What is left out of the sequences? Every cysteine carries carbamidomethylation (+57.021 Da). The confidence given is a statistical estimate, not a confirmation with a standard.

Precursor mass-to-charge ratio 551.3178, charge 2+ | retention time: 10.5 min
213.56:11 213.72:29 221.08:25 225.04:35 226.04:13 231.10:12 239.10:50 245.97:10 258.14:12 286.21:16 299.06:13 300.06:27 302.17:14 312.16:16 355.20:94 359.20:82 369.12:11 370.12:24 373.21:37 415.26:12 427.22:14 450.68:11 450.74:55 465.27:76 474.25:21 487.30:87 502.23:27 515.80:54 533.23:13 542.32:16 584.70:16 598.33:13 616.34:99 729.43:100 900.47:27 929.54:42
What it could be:
  ATK(lac)LEKPSR - 0.75
Neutral mass: 1100.621 Da
What each peak is: internal-EK (258.14), internal-TK(lac) (302.17), b3-H2O (355.20), y3 (359.20), b3 (373.21), y7++ (465.27), y4 (487.30), y8++ (515.80), y5-H2O (598.33), y5 (616.34), y6 (729.43), y7 (929.54)

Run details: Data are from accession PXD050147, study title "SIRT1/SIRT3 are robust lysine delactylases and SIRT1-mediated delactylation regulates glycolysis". Sample origin: Homo sapiens. The proteins were cleaved with trypsin. The instrument was Q Exactive HF, and the fragmentation method was HCD.